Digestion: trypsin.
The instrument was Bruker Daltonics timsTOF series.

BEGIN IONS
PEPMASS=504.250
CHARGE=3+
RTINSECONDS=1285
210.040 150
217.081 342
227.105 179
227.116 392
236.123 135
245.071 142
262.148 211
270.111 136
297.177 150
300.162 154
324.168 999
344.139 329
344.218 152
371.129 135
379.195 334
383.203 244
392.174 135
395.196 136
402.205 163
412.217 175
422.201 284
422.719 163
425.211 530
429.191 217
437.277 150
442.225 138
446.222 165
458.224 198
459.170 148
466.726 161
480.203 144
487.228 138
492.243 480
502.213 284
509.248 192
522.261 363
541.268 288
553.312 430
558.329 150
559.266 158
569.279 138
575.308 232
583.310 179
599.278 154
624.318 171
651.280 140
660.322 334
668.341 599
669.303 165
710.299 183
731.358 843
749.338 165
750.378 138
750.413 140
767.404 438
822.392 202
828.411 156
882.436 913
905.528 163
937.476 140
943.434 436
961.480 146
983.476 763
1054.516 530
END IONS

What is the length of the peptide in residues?
The peptide is 14 residues long.

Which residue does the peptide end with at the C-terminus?
Alanine, A.

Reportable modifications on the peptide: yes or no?
None to report.

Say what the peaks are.
227.12 [y(2)], 324.17 [y(3)], 344.14 [b(3)], 425.21 [y(4)], 458.22 [internal DVDK], 492.24 [y(9)++], 553.31 [y(5)], 575.31 [y(11)-H2O++], 668.34 [y(6)], 750.38 [y(7)-NH3], 767.40 [y(7)], 882.44 [y(8)], 983.48 [y(9)], 1054.52 [y(10)]

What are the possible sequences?
VDEIATDVDKTPHA
Certainty: 99%

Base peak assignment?
m/z 324.168 is identified as y(3), representing the last 3 residues (PHA), charge 1+.

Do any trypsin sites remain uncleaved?
The missed-cleavage count is 1, with no cut after K10.